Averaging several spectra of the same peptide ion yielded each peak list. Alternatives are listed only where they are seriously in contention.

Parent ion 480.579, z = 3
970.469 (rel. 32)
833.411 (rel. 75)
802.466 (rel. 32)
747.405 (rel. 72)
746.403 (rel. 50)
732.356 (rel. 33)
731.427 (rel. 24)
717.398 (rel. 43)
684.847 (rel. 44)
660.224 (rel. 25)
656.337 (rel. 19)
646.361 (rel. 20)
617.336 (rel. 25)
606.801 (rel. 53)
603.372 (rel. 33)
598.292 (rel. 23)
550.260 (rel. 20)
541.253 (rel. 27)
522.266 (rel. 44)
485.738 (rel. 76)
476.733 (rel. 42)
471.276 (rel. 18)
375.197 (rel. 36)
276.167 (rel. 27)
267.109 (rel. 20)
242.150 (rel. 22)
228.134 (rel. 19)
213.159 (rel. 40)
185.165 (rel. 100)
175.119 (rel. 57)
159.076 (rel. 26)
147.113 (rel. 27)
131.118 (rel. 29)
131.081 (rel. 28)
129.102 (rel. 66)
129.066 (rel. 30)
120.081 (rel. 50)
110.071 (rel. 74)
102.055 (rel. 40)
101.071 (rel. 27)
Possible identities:
1. AGVLEHTDNNLTR [secure]
Formula: C59H98N20O22
Monoisotopic mass: 1438.7165 Da
Order not fixed by the main ion series: T7-D8, N9-L11
Fragment assignments: a2 = 101.071, imm(E) = 102.055, imm(H) = 110.071, b2 = 129.066, y1 = 175.119, int. VL-CO = 185.165, int. VL = 213.159, b3 = 228.134, int. EH = 267.109, y2 = 276.167, y8-H2O 2+ = 476.733, y8 2+ = 485.738, y9-H2O 2+ = 541.253, y9 2+ = 550.260, y10-NH3 2+ = 598.292, y10 2+ = 606.801, y5 = 617.336, y11 2+ = 656.337, y12 2+ = 684.847, y7 = 833.411, y8 = 970.469

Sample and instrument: The analysed material came from Escherichia coli. Fragmentation used: HCD.